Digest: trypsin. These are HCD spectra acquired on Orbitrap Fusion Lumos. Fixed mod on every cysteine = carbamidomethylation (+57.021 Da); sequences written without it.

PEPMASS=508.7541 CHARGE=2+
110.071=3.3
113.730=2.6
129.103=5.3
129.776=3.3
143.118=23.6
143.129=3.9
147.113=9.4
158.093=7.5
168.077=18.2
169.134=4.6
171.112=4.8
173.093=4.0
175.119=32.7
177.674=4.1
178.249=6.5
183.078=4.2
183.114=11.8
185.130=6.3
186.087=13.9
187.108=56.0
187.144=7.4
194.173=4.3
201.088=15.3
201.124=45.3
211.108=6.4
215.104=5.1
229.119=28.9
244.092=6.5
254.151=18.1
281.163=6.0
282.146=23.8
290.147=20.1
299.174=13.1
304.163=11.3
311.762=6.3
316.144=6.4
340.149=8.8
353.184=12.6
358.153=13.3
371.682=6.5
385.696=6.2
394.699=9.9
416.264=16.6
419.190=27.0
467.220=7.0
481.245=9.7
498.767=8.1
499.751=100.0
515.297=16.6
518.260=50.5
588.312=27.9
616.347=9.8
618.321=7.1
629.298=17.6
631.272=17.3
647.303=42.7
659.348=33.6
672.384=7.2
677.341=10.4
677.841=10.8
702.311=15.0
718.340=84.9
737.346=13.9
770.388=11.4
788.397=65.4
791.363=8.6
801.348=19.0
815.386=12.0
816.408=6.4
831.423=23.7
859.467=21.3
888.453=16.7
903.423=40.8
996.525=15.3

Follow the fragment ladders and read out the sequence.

Precursor: m/z 508.7541; charge: 2+; neutral mass: 1015.494 Da.

y series, reading in from the C-terminus, initial value water plus a proton (19.018):
y1 175.119: +156.101 = R
y2 290.147: +115.028 = D
y3 419.190: +129.043 = E
y4 518.260: +99.070 = V
y5 647.303: +129.043 = E
y6 718.340: +71.037 = A
y7 831.423: +113.083 = L/I
y8 888.453: +57.030 = G
Intact peptide (MH+) less the final y ion: 128.05 = Q

The b-ion series, read from the N-terminus, with a start of 1.007 (one proton):
b2 186.087: +185.080 = a gap (could be A + N, or G + Q, in either order)
b3 299.174: +113.087 = L/I

Match: QGIAEVEDR, calculated mass 1015.493 Da. The mass differences alone cannot distinguish L from I.

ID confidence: 99%
Matched peaks: {"y1": 175.12, "y2": 290.15, "y3": 419.19, "y4": 518.26, "y5": 647.30, "y6": 718.34, "y7": 831.42, "y8": 888.45, "b2": 186.09, "b3": 299.17, "y5-H2O": 629.30, "b2-H2O": 168.08, "b3-H2O": 281.16, "b3-NH3": 282.15, "b4-NH3": 353.18, "b5-H2O": 481.25, "a2": 158.09, "precursor-H2O^2": 499.75, "int(GI-CO)": 143.12, "int(GI)": 171.11, "int(AE-CO)": 173.09, "int(AE-H2O)": 183.08, "int(IA)": 185.13, "int(AE)": 201.09, "int(EV-CO)": 201.12, "int(EV-H2O)": 211.11, "int(EV)": 229.12}